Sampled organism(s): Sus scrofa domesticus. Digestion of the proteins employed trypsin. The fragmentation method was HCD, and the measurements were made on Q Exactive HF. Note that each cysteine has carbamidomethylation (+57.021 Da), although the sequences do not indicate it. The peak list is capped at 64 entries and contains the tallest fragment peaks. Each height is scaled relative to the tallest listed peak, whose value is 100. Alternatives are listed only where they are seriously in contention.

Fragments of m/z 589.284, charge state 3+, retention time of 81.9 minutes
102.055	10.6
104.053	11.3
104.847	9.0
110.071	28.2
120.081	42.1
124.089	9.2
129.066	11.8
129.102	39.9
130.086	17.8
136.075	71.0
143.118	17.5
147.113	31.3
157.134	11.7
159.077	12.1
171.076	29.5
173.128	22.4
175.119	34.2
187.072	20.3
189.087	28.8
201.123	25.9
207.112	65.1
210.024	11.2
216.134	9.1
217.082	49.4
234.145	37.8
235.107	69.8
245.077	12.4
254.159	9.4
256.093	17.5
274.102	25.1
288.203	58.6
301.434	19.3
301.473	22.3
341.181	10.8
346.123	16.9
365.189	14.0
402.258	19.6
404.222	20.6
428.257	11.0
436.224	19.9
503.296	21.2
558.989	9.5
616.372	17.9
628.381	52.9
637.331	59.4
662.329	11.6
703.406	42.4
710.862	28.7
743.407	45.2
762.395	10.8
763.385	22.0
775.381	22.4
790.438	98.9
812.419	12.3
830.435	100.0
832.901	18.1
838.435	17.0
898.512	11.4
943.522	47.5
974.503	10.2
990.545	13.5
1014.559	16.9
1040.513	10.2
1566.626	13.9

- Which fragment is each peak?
  * 147.11 = y1
* 234.15 = y2
* 365.19 = y3
* 436.22 = y4
* 637.33 = y12(2+)
* 710.86 = y13(2+)
* 775.38 = y14(2+)
* 832.90 = y15(2+)
* 217.08 = b2
* 346.12 = b3
* 129.10 = y1-H2O
* 130.09 = y1-NH3
* 216.13 = y2-H2O
* 189.09 = a2
* 102.06 = imm(E)
* 104.05 = imm(M)
* 120.08 = imm(F)

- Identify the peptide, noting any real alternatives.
  TDEFPRPGSTLEAMSK
Estimated confidence: 0.99
Further peaks fit a co-eluting peptide: ADSLSSLVTQR/2 at m/z 588.82, with y1 175.12, b2 187.07, b3 274.10, y3 404.22, y4 503.30, y6 703.41, y7 790.44